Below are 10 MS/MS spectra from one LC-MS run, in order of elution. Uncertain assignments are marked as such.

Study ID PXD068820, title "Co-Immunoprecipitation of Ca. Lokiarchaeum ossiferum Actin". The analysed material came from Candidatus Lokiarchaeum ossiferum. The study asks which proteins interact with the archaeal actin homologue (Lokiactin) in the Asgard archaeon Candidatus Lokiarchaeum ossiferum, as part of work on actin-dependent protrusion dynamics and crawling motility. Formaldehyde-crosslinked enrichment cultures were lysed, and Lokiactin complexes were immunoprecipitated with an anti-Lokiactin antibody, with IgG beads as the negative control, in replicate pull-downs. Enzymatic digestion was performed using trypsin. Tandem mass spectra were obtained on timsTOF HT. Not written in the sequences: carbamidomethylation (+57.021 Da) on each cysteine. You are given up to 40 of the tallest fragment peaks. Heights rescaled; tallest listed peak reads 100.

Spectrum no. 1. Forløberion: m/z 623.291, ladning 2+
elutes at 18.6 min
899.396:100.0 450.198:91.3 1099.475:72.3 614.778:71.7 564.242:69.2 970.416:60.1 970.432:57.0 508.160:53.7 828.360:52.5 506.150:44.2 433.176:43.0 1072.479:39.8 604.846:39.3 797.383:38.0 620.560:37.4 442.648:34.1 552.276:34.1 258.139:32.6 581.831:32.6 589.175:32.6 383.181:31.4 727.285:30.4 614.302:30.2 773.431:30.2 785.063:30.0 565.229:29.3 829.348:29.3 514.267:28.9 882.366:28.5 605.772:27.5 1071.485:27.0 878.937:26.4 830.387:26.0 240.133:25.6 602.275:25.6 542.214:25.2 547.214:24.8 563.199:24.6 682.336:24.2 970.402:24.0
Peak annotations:
450.198 b7++
547.214 b4-NH3
564.242 b4
614.778 precursor-NH3++
682.336 y6
797.383 y7
828.360 b6
882.366 b7-NH3
899.396 b7
970.432 b8
1071.485 y9-H2O
1099.475 b9
Call: RYEDYTAAEK (almost certain)
Protein match: DNA-directed RNA polymerase subunit K (NEF87_003941, A0ABY6HYK2); Residues whose order the peaks leave open: R1-E3, Y5-T6

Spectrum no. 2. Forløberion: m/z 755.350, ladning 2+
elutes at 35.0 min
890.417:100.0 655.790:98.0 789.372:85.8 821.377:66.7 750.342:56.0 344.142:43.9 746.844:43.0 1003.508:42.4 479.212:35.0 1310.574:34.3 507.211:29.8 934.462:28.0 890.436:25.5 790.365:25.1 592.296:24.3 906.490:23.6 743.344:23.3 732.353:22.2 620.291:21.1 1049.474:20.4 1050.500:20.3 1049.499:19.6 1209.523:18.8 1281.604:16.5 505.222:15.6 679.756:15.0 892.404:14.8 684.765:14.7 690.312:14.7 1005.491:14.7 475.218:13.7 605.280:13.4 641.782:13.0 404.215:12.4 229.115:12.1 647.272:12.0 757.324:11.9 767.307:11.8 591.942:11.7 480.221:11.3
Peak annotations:
229.115 b2
344.142 b3
479.212 a4
505.222 y4
507.211 b4
592.296 a5
620.291 b5
732.353 y6
746.844 precursor-NH3++
789.372 y7
890.417 y8
892.404 b8
1003.508 y9
1005.491 b9
1281.604 y11
Call: VEDYLTGNIDENK (almost certain)
Protein match: Uncharacterized protein (NEF87_004387, A0ABY6HZ00); Residues whose order the peaks leave open: V1-E2, D10-K13

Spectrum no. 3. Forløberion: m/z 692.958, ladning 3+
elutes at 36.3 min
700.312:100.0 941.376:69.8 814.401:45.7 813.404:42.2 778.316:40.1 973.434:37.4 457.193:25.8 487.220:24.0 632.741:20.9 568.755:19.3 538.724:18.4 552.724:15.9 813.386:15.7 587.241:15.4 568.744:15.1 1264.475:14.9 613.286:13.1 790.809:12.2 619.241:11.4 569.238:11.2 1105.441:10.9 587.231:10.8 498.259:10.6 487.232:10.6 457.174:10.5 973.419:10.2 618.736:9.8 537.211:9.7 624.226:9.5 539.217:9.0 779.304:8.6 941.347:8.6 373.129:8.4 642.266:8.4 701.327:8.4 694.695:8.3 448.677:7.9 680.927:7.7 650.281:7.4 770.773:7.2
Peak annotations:
487.220 y8++
498.259 y4
552.724 b8++
568.755 y9++
613.286 y5
624.226 b9-NH3++
632.741 b9++
650.281 y10++
700.312 y6
778.316 b6
813.404 y7
941.376 b7
973.434 y8
1264.475 b9
Call: NNDRDYYYCISDYSTK (highly likely)
Protein match: Methyltransferase type 11 domain-containing protein (NEF87_004355, A0ABY6HX13); Residues whose order the peaks leave open: N1-Y6, Y13-K16

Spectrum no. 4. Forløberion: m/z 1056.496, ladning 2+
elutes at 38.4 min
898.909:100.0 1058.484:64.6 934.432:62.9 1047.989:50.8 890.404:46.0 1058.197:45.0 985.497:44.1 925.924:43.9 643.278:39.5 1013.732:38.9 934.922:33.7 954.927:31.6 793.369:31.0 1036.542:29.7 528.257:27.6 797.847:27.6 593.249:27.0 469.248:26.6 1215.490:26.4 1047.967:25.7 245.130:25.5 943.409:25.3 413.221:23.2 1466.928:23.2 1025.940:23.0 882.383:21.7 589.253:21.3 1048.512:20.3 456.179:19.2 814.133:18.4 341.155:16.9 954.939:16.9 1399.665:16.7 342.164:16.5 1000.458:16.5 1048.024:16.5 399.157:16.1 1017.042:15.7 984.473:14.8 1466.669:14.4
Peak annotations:
245.130 b2
413.221 b4
469.248 y4
528.257 b5
643.278 b6
882.383 b16-NH3++
890.404 y16-NH3++
898.909 y16++
925.924 y17-NH3++
934.432 y17++
943.409 b9
954.927 b17++
984.473 y8
1047.989 precursor-NH3++
Call: IMAPDDATQNACEIIHQGK (highly likely)
Protein match: Isocitrate dehydrogenase (NADP(+)) (NEF87_000071, A0ABY6HMJ4); Residues whose order the peaks leave open: I1-M2, A7-Q9, N10-A11, C12-I15, H16-Q17, G18-K19

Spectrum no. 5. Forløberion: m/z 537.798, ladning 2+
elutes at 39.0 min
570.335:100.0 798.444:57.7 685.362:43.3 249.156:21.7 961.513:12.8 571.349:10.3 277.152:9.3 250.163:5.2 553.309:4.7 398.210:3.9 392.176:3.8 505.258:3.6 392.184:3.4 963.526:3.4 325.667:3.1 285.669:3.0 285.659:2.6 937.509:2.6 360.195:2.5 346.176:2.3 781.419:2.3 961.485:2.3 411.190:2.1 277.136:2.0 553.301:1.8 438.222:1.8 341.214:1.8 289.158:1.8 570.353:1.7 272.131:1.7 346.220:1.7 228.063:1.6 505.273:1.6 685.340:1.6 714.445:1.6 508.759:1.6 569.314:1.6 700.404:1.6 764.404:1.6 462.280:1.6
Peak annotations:
249.156 a2
272.131 y2-NH3
277.152 b2
285.669 y5++
289.158 y2
360.195 y3
505.273 b4
553.309 y5-NH3
570.335 y5
685.362 y6
781.419 y7-NH3
798.444 y7
961.513 y8
Call: IYIDPIANR (almost certain)
Protein match: Phosphoenolpyruvate carboxykinase [GTP] (pckG, A0ABY6HWC6); Residues whose order the peaks leave open: P5-I6, N8-R9

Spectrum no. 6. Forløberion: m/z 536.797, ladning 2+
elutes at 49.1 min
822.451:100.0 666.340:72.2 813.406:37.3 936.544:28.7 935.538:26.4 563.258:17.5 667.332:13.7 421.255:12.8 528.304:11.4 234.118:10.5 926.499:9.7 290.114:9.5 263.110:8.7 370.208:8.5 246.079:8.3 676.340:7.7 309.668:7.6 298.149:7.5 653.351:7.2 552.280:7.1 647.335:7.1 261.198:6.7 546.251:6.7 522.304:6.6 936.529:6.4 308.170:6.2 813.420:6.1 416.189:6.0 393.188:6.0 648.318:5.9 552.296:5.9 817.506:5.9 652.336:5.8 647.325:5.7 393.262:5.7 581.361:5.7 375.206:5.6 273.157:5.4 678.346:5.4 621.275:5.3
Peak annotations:
308.170 b3
393.262 a4
421.255 b4
552.296 b5
666.340 b6
813.406 b7
822.451 y7
926.499 b8
935.538 y8
936.544 y8 isotope
Call: HLGLMNFLK (almost certain)
Protein match: Uncharacterized protein (NEF87_004256, A0ABY6HZF6); Residues whose order the peaks leave open: none

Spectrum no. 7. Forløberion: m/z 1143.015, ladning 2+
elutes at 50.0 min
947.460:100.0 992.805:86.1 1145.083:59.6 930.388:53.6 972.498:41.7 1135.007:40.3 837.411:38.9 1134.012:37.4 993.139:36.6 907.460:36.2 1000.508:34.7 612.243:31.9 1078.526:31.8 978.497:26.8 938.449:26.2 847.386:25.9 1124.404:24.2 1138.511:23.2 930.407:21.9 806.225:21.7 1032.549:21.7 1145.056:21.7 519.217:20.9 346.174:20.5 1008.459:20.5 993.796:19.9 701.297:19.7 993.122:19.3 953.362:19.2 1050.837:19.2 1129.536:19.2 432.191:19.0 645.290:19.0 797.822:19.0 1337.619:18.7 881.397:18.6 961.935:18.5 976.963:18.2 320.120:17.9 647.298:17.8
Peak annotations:
519.217 b5
701.297 b7-NH3
930.407 b9-H2O
1134.012 precursor-H2O++
1337.619 y12
Call: SSNMVQATESLDLNFDSSDPK (about even)

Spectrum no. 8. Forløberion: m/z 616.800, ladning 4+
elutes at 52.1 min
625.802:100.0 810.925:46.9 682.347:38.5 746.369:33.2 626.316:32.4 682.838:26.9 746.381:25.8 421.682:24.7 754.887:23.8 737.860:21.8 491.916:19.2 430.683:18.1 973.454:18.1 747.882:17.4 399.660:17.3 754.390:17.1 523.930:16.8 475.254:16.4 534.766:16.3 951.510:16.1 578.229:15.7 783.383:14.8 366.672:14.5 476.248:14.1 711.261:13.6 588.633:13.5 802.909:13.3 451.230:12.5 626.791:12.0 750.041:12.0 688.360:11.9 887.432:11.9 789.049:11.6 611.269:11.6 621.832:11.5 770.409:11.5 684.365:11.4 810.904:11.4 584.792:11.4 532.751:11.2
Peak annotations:
421.682 b8-H2O++
430.683 b8++
475.254 y8++
532.751 y9++
625.802 y10++
682.347 y11++
737.860 y12-NH3++
746.369 y12++
750.041 y19+++
802.909 y13++
973.454 b9
Call: TDDGRDVTLQIWDIGGEDRFR (highly likely)
Protein match: GTP-binding protein (NEF87_003943, A0ABY6HWC9); Residues whose order the peaks leave open: T1-D2, D3-T8, I14-R21

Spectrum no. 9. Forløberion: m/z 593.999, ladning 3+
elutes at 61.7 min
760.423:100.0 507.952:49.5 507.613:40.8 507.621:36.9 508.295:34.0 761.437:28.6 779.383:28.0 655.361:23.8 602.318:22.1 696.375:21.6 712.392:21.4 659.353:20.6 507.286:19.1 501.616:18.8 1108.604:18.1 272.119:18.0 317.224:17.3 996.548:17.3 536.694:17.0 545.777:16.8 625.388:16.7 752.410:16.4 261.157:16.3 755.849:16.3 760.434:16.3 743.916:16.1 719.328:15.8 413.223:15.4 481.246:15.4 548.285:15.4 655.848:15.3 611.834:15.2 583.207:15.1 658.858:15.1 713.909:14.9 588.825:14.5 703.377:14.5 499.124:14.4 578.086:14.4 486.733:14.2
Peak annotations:
261.157 b2
317.224 y3
507.286 y14+++
611.834 y11++
655.361 y12++
703.377 y13-NH3++
760.423 y14++
1108.604 y10
Call: FLPLSNLNAWGHLIGK (highly likely)
Protein match: Acyltransferase (NEF87_000964, A0ABY6HMD7); Residues whose order the peaks leave open: F1-L2, P3-L4, L7-L13, I14-K16

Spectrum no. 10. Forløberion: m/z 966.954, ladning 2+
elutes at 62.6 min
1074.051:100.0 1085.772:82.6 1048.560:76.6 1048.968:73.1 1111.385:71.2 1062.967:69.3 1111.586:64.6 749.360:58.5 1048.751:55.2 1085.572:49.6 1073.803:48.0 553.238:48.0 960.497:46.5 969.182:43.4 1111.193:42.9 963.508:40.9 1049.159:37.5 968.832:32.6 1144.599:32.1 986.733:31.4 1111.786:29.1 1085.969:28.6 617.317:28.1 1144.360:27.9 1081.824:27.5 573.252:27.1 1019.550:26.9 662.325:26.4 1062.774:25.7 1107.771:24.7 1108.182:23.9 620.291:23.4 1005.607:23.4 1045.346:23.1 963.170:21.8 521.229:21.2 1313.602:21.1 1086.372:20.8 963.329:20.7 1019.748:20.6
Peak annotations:
521.229 b4
620.291 b5
1313.602 y12
Call: YVEEVGAMNMMFVLDGK (about even)